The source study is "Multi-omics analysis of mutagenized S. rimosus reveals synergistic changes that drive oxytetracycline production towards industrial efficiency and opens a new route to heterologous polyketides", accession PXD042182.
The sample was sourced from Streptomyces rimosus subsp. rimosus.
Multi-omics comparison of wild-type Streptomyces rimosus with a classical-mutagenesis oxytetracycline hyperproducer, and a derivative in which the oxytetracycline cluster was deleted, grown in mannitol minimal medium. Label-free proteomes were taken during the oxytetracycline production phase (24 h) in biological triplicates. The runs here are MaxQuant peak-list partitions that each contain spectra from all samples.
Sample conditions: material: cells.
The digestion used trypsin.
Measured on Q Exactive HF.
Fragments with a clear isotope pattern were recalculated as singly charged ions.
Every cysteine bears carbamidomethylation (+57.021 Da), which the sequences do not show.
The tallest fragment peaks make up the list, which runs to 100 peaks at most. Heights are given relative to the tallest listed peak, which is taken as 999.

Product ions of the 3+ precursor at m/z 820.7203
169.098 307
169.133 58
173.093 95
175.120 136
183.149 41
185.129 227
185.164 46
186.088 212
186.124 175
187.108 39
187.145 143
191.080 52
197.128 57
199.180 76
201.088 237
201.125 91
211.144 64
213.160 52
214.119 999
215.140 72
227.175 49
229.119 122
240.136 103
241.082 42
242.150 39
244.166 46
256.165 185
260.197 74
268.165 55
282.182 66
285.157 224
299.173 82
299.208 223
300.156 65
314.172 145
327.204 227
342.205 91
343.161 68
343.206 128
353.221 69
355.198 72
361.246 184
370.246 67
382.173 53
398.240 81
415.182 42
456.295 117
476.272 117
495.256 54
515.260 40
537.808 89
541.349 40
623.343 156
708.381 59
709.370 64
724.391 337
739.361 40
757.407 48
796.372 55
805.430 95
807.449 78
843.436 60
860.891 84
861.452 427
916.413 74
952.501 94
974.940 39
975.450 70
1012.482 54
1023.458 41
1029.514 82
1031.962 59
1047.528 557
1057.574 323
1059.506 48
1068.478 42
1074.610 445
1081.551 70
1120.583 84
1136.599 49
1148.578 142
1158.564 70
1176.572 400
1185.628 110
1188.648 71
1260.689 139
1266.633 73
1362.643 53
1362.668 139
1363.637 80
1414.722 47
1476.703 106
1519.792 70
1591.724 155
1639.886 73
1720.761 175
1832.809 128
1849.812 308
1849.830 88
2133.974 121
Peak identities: 260.197 [y2 +IK] | 361.246 [y3 +T] | 476.272 [y4 +D] | 623.343 [y5 +F] | 724.391 [y6 +T] | 861.452 [y7 +H] | 1047.528 [y8 +W] | 1176.572 [y9 +E] | 1362.643 [y10 +W] | 1476.703 [y11 +N] | 1591.724 [y12 +D] | 796.372 [y12++] | 1720.761 [y13 +E] | 860.891 [y13++] | 1849.812 [y14 +E] | 974.940 [y15++ +V] | 1031.962 [y16++ +N] | 2133.974 [y17 +A] | 214.119 [b3 +AAA] | 327.204 [b4 +L] | 398.240 [b5 +A] | 843.436 [y7-H2O] | 1029.514 [y8-H2O] | 515.260 [y8-H2O++] | 1158.564 [y9-H2O] | 1832.809 [y14-NH3] | 916.413 [y14-H2O++] | 1023.458 [y16-NH3++] | 495.256 [b6-NH3] | 186.124 [a3] | 299.208 [a4] | 370.246 [a5] | 185.129 [AL internal] | 186.088 [AN internal] | 187.145 [TI-CO internal] | 197.128 [TI-H2O internal] | 201.125 [VE-CO internal] | 215.140 [TI internal] | 229.119 [VE internal] | 256.165 [AAL internal] | 285.157 [ANV internal] | 299.173 [LAN internal] | 343.161 [NVE internal] | 975.450 [y15++ isotope] | 1363.637 [y10 isotope]
Candidate: AAALANVEEDNWEWHTFDTIK
Estimated confidence: firm
Chemical formula: C111H158N28O36; Theoretical neutral mass: 2459.1394 Da; Bond coverage: 17 of 20; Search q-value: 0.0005; Protein match: Succinate dehydrogenase flavoprotein subunit (sdhA2, A0ABY3Z053); Residues: 51-71; Observed mass: 2459.139 Da